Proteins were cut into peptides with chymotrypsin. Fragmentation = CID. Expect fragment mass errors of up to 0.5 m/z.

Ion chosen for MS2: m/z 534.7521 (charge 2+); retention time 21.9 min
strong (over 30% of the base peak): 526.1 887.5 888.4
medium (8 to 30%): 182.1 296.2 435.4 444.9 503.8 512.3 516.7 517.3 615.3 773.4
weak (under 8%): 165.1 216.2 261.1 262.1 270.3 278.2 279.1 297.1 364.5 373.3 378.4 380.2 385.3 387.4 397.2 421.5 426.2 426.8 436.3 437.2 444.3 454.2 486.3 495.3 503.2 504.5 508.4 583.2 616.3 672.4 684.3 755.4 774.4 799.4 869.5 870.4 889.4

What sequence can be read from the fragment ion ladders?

Neutral precursor mass: 1067.490 Da, from m/z 534.7521 at charge 2+.

Here is the y series, read from the C-terminus and starting from water plus a proton (19.018):
y1 182.1: +163.1 = Y
y2 296.2: +114.1 = N
y3 397.2: +101.0 = T
y4 454.2: +57.0 = G
y5 583.2: +129.0 = E
y6 684.3: +101.1 = T
End of the y ladder to MH+: 384.2 = a stretch of undetermined residues

The b-ion series, read from the N-terminus, with a start of 1.007 (one proton):
b2 270.3: +269.3 = maybe L/I + R; order not shown
b3 385.3: +115.0 = D
b4 486.3: +101.0 = T
b5 615.3: +129.0 = E
b6 672.4: +57.1 = G
b7 773.4: +101.0 = T
b8 887.5: +114.1 = N
Gap between the last b ion and the whole peptide (MH+, less water): 163.0 = Y

Result: [gap 269.3]DTEGTNY, incomplete where a mass is shown.

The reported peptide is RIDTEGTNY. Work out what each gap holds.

269.3 = RI (calculated 269.185)
Peptide mass: 1067.488 Da (calculated).

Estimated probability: 99%
Identified fragments: y1 182.1, y2 296.2, y3 397.2, y4 454.2, y5 583.2, y6 684.3, b2 270.3, b3 385.3, b4 486.3, b5 615.3, b6 672.4, b7 773.4, b8 887.5, y1-NH3 165.1, y2-NH3 279.1, b7-H2O 755.4, b8-H2O 869.5, b8-NH3 870.4, b8-H2O²⁺ 435.4, parent-H2O²⁺ 526.1, b5 isotope 616.3, b7 isotope 774.4